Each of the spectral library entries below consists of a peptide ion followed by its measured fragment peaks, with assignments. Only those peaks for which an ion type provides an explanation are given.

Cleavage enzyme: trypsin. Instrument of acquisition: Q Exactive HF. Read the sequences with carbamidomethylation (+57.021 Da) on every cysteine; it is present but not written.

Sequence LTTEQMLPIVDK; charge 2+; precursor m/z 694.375
101.071;45%[immonium Q]  104.053;27%[immonium M]  129.102;100%[y(1)-H2O]  130.086;38%[y(1)-NH3]
147.112;69%[y(1)]  187.144;96%[a(2)]  197.128;28%[b(2)-H2O]  215.139;62%[b(2)]
244.129;35%[y(2)-H2O]  262.140;31%[y(2)]  298.175;14%[b(3)-H2O]  361.205;29%[y(3)]
571.345;85%[y(5)]  684.430;15%[y(6)]  815.463;25%[y(7)]  943.545;18%[y(8)]
1173.604;29%[y(10)]
P(correct): 90%

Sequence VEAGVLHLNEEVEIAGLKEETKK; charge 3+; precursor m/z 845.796
201.123;75%[a(2)]  228.133;20%[LN internal]  229.118;77%[b(2)]  251.150;23%[LH internal]
300.154;16%[b(3)]  357.175;42%[b(4)]  428.250;19%[a(5)]  456.246;19%[b(5)]
466.774;9%[y(8) 2+]  502.294;21%[y(9) 2+]  505.299;16%[y(4)]  558.834;25%[y(10) 2+]
596.299;43%[b(11) 2+]  616.332;16%[y(5)-H2O]  623.351;19%[y(11) 2+]  634.337;25%[y(5)]
706.385;16%[b(7)]  710.359;27%[b(13) 2+]  762.434;37%[y(6)]  769.754;33%[y(21) 3+]
812.765;9%[y(22) 3+]  819.474;20%[b(8)]  840.120;17%[precursor-NH3 3+]  858.954;19%[y(15) 2+]
875.510;19%[y(7)]  915.497;30%[y(16) 2+]  932.536;99%[y(8)]  975.512;24%[y(17)-NH3 2+]
984.030;78%[y(17) 2+]  1003.577;100%[y(9)]  1040.573;40%[y(18) 2+]  1062.554;22%[b(10)]
1116.657;36%[y(10)]  1118.613;22%[y(20) 2+]  1154.128;25%[y(21) 2+]  1154.621;45%[y(21) 2+ 13C]
1191.598;75%[b(11)]  1245.689;37%[y(11)]  1290.659;23%[b(12)]  1419.718;54%[b(13)]
1603.836;9%[b(15)]
P(correct): 99%